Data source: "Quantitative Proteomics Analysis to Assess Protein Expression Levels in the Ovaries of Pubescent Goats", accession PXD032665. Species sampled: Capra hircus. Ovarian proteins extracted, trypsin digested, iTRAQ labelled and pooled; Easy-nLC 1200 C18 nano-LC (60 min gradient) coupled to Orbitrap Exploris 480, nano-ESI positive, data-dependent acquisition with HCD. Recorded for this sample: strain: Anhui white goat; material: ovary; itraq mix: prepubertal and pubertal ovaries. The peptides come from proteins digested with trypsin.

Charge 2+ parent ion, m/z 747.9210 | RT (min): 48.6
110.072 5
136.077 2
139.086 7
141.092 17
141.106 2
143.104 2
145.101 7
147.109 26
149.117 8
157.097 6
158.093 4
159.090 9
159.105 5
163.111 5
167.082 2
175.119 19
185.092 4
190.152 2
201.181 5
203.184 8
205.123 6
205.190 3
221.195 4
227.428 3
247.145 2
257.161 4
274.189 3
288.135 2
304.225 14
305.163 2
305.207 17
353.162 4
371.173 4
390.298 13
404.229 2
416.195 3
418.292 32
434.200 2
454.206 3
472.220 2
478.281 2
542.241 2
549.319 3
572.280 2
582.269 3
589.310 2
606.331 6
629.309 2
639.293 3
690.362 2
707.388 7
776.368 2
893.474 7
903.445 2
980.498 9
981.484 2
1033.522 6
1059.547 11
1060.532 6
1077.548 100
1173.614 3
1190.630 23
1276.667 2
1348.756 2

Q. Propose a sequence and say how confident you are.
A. [iTRAQ8plex]-IPSWTGAGFVR - confident, 99%

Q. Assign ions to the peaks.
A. y10 1077.548, b1 418.292, y1 175.119, a1 390.298, y10-H2O 1059.547, imm(W) 159.090, y9 980.498, y7 707.388, y8 893.474, y10-NH3 1060.532, y6 606.331, internal PS-CO 157.097, y1-NH3 158.093, internal PSW-H2O 353.162, internal PS 185.092, internal PSW 371.173, y2-NH3 257.161, internal WTGA 416.195, y2 274.189, y5 549.319, y4 478.281, internal PS-H2O 167.082, y6-NH3 589.310, y7-NH3 690.362, internal WT 288.135, internal PSWT 472.220, y3-NH3 404.229, internal FV 247.145

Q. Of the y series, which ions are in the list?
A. y1, y2, y4, y5, y6, y7, y8, y9 and y10.

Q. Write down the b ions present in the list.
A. b1.